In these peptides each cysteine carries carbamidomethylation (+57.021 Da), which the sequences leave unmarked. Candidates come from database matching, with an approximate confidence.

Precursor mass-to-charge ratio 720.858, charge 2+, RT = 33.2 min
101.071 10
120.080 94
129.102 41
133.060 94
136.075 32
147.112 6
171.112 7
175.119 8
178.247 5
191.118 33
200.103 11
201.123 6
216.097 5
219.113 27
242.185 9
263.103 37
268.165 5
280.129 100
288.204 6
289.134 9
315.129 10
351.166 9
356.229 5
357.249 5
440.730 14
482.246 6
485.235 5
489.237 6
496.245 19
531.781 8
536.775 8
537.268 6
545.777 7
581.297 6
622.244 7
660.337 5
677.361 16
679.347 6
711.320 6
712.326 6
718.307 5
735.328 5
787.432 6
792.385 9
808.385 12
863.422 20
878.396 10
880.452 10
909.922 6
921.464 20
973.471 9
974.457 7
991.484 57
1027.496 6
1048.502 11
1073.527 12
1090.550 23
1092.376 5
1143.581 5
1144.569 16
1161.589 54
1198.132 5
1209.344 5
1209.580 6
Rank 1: LKNTGYDAQVAFN, 95%
Theoretical neutral mass: 1439.7045 Da; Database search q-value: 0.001; Observed mass: 1439.701 Da; Order not shown by the fragments: L1-K2, T4-Y6
Annotation:
101.071,Q immonium
120.080,F immonium
133.060,y1
136.075,Y immonium
171.112,int(VA)
191.118,int(AF-CO)
200.103,int(AQ)
216.097,int(NT)
219.113,int(AF)
242.185,b2
263.103,y2-NH3
280.129,y2
315.129,int(DAQ)
351.166,y3
356.229,b3
496.245,b9(2+)
536.775,b10-H2O(2+)
537.268,b10-NH3(2+)
545.777,b10(2+)
581.297,b11(2+)
660.337,b6-NH3
677.361,b6
792.385,b7
863.422,b8
973.471,b9-H2O
974.457,b9-NH3
991.484,b9
1073.527,b10-NH3
1090.550,b10
1143.581,b11-H2O
1144.569,b11-NH3
1161.589,b11

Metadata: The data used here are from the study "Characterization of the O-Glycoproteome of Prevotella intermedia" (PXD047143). organism=Prevotella intermedia ATCC 25611 = DSM 20706. Recorded for this sample: strain: ATCC 25611. Protease used: trypsin. The instrument in this experiment was Orbitrap Fusion Lumos.